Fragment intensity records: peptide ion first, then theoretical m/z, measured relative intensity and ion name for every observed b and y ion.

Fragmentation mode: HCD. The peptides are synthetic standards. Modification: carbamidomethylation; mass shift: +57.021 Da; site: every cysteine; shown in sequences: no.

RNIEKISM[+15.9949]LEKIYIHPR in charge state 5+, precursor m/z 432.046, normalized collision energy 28
175.119/0.143 "y1"
205.119/0.143 "y3^2"
271.151/0.238 "b2"
272.172/1.000 "y2"
343.193/0.048 "y5^2"
377.732/0.048 "b6^2"
384.235/0.381 "b3"
399.735/0.095 "y6^2"
409.231/0.286 "y3"
421.248/0.048 "b7^2"
463.782/0.143 "y7^2"
468.255/0.190 "y11^3"
494.766/0.048 "b8^2"
505.950/0.143 "y12^3"
513.278/0.238 "b4"
522.315/0.143 "y4"
528.303/0.048 "y8^2"
545.636/0.048 "b13^3"
548.648/0.143 "y13^3"
583.331/0.048 "b14^3"
641.373/0.095 "b5"
685.378/0.143 "y5"
701.879/0.095 "y11^2"
798.462/0.048 "y6"

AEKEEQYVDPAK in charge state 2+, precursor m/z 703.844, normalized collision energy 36
147.113/0.260 "y1"
201.087/0.060 "b2"
218.150/0.170 "y2"
315.203/1.000 "y3"
329.182/0.040 "b3"
430.230/0.170 "y4"
458.225/0.130 "b4"
529.298/0.070 "y5"
587.267/0.060 "b5"
603.804/0.060 "y10^2"
692.361/0.100 "y6"
715.326/0.050 "b6"
820.420/0.050 "y7"
878.389/0.040 "b7"
949.463/0.120 "y8"
977.457/0.020 "b8"
1078.505/0.150 "y9"
1092.484/0.070 "b9"
1206.600/0.040 "y10"

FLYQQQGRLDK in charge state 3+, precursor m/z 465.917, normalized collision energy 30
147.113/0.140 "y1"
261.160/0.170 "b2"
262.140/0.040 "y2"
375.224/0.020 "y3"
422.735/0.070 "y7^2"
486.765/0.160 "y8^2"
531.325/0.020 "y4"
568.296/1.000 "y9^2"
588.346/0.120 "y5"
624.838/0.250 "y10^2"
716.405/0.130 "y6"
844.464/0.250 "y7"
972.522/0.040 "y8"

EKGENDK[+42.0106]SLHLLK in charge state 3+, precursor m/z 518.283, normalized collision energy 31
147.113/0.570 "y1"
255.674/0.130 "y4^2"
258.145/0.060 "b2"
260.197/0.330 "y2"
312.216/0.040 "y5^2"
315.166/0.010 "b3"
355.732/0.110 "y6^2"
373.281/0.270 "y3"
440.784/0.280 "y7^2"
444.209/0.020 "b4"
498.298/0.150 "y8^2"
510.340/0.410 "y4"
555.319/0.310 "y9^2"
558.252/0.020 "b5"
590.783/0.270 "b10^2"
619.841/0.060 "y10^2"
623.424/0.270 "y5"
647.325/0.170 "b11^2"
648.351/1.000 "y11^2"
673.279/0.150 "b6"
703.867/0.100 "b12^2"
710.456/0.750 "y6"
712.399/0.070 "y12^2"
843.384/0.020 "b7"
880.561/0.160 "y7"
930.416/0.010 "b8"
995.588/0.090 "y8"
1043.500/0.050 "b9"
1109.631/0.070 "y9"

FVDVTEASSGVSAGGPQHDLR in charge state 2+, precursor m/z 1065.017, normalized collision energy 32
175.119/0.160 "y1"
247.144/0.270 "b2"
288.203/0.730 "y2"
362.171/1.000 "b3"
403.230/0.170 "y3"
461.239/0.120 "b4"
540.289/0.180 "y4"
562.287/0.090 "b5"
640.821/0.020 "y13^2"
668.347/0.020 "y5"
684.337/0.020 "y14^2"
691.330/0.080 "b6"
762.367/0.100 "b7"
765.400/0.120 "y6"
784.377/0.020 "y16^2"
822.422/0.110 "y7"
834.900/0.030 "y17^2"
849.399/0.030 "b8"
879.443/0.290 "y8"
884.435/0.030 "y18^2"
941.948/0.040 "y19^2"
950.480/0.160 "y9"
993.452/0.030 "b10"
1037.512/0.470 "y10"
1092.521/0.020 "b11"
1136.581/0.110 "y11"
1193.602/0.250 "y12"
1280.634/0.220 "y13"
1367.666/0.310 "y14"
1438.703/0.190 "y15"
1567.746/0.090 "y16"
1668.794/0.100 "y17"

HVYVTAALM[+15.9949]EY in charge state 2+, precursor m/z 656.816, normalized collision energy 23
182.081/0.600 "y1"
237.135/0.077 "b2"
311.124/0.215 "y2"
371.698/0.138 "b7^2"
400.198/0.108 "b3"
428.240/0.431 "b8^2"
458.159/0.400 "y3"
499.266/0.138 "b4"
501.758/0.600 "b9^2"
571.243/0.108 "y4"
600.314/0.108 "b5"
642.280/0.092 "y5"
671.351/0.200 "b6"
713.317/0.062 "y6"
742.388/0.646 "b7"
814.365/0.077 "y7"
855.472/1.000 "b8"
1002.508/0.600 "b9"
1131.550/0.308 "b10"

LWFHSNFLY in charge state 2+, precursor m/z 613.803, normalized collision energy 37
182.081/1.000 "y1"
295.165/0.190 "y2"
300.171/0.250 "b2"
393.190/0.060 "b6^2"
447.239/0.040 "b3"
584.298/0.200 "b4"
671.330/0.200 "b5"
780.367/0.050 "y6"
785.373/0.560 "b6"
932.441/0.590 "b7"
1045.525/0.040 "b8"

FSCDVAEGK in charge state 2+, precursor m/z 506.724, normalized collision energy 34
147.113/0.100 "y1"
204.134/0.780 "y2"
235.108/0.310 "b2"
333.177/0.380 "y3"
389.674/0.150 "y7^2"
404.214/0.790 "y4"
433.190/0.060 "y8^2"
503.282/0.510 "y5"
510.165/0.080 "b4"
618.309/0.650 "y6"
778.340/0.830 "y7"
865.372/1.000 "y8"